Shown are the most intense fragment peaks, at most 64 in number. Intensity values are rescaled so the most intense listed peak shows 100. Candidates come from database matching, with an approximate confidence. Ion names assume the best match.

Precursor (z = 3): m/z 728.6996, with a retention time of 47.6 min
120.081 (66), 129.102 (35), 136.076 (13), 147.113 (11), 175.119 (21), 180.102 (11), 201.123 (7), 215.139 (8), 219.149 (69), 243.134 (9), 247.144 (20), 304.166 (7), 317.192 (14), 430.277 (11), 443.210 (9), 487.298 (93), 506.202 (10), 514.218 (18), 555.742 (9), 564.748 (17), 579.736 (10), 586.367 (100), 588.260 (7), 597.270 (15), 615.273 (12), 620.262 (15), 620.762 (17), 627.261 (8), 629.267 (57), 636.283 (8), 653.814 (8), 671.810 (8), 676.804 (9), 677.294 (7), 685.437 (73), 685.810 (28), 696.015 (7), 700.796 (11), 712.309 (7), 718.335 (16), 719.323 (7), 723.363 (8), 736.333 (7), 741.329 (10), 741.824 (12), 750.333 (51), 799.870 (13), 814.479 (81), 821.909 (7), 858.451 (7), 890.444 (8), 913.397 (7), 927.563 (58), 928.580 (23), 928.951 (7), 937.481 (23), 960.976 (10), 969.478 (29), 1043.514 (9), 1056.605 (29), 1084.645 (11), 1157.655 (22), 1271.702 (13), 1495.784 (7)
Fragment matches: 175.119 = y1 | 317.192 = y3 | 430.277 = y4 | 487.298 = y5 | 586.367 = y6 | 685.437 = y7 | 814.479 = y8 | 927.563 = y9 | 1056.605 = y10 | 1157.655 = y11 | 1271.702 = y12 | 1495.784 = y14 | 821.909 = y15++ | 890.444 = y16++ | 969.478 = y18++ | 247.144 = b2 | 304.166 = b3 | 913.397 = b8 | 564.748 = b10++ | 629.267 = b11++ | 685.810 = b12++ | 750.333 = b13++ | 799.870 = b14++ | 937.481 = y18-CH4SO++ | 555.742 = b10-H2O++ | 620.262 = b11-H2O++ | 620.762 = b11-NH3++ | 676.804 = b12-H2O++ | 677.294 = b12-NH3++ | 741.329 = b13-H2O++ | 741.824 = b13-NH3++ | 960.976 = b18-H2O++ | 219.149 = a2 | 215.139 = internal EL-CO | 243.134 = internal EL | 120.081 = imm(F)
Leading candidate: VFGTHM[Oxidation]SHNTELEVVGLAAR (99%)
Mods: oxidation on M6
Chemical formula: C94H150N28O30S
Monoisotopic mass: 2183.0793 Da
Order taken from the database: V1-F2, S7-H8

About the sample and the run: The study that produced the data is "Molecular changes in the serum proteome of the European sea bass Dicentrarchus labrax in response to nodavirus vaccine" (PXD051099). Species sampled: Dicentrarchus labrax. Sample conditions: material: blood serum. Peptides were produced with trypsin as the protease. The measurements were made on Orbitrap Exploris 480.